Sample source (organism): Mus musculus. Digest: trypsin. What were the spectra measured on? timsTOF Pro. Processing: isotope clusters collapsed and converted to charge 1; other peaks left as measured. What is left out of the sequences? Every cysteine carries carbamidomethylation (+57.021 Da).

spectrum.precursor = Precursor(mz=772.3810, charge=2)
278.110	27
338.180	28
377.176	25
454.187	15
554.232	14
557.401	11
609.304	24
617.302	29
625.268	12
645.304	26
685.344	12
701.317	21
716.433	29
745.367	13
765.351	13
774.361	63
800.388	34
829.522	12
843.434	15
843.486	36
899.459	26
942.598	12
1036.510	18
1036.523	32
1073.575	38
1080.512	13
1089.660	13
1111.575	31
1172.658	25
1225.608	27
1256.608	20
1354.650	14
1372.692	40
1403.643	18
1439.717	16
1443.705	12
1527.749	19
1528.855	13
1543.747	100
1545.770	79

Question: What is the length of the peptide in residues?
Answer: The peptide has 13 residues.

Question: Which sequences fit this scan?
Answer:
1. SSLGYHVVTFDYR 0.99

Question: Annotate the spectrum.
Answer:
ion	m/z
y2	338.180
a6	617.302
b6	645.304
y11^2+	685.344
y5	701.317
y6	800.388
b8	843.434
y7	899.459
y8	1036.523
y10	1256.608
y12-NH3	1439.717
parent	1543.747

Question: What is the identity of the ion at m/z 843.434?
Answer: At m/z 843.434: b8, corresponding to the first 8 residues (SSLGYHVV), charge 1+.